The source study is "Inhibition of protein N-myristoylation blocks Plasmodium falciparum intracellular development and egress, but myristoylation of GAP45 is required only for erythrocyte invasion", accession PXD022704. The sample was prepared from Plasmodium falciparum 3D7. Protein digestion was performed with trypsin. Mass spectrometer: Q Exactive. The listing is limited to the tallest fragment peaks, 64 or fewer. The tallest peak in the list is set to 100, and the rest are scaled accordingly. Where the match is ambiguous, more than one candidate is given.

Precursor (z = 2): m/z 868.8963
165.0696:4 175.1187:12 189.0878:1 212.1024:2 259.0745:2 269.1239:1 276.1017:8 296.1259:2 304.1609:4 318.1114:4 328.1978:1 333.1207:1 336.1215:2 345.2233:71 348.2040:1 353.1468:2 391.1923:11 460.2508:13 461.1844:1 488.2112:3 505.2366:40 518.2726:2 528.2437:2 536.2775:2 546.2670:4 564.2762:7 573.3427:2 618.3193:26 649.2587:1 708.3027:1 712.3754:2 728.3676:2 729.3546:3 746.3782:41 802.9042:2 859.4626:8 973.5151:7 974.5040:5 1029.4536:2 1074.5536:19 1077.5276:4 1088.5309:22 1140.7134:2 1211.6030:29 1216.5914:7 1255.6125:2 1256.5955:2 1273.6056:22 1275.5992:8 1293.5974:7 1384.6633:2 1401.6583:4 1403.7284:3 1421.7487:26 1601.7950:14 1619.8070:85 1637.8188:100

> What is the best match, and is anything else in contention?
STM(ox)QGQDNIQINSER
ID confidence: secure

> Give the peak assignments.
| m/z | ion |
|---|---|
| 175.1187 | y1 |
| 189.0878 | b2 |
| 304.1609 | y2 |
| 318.1114 | b3-H2O |
| 333.1207 | int(M(ox)QG) |
| 336.1215 | b3 |
| 391.1923 | y3 |
| 488.2112 | y4-NH3 |
| 505.2366 | y4 |
| 618.3193 | y5 |
| 649.2587 | b6 |
| 728.3676 | y6-H2O |
| 729.3546 | y6-NH3 |
| 746.3782 | y6 |
| 859.4626 | y7 |
| 1088.5309 | y9 |
| 1216.5914 | y10 |
| 1256.5955 | y11-NH3 |
| 1273.6056 | y11 |
| 1401.6583 | y12 |

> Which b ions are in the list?
b2, b3 and b6.

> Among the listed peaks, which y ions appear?
y1, y2, y3, y4, y5, y6, y7, y9, y10, y11 and y12.

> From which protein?
Major facilitator superfamily-related transporter, putative (PF3D7_0914700, Q8I305), residues 243 to 257.

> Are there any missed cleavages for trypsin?
Zero missed sites.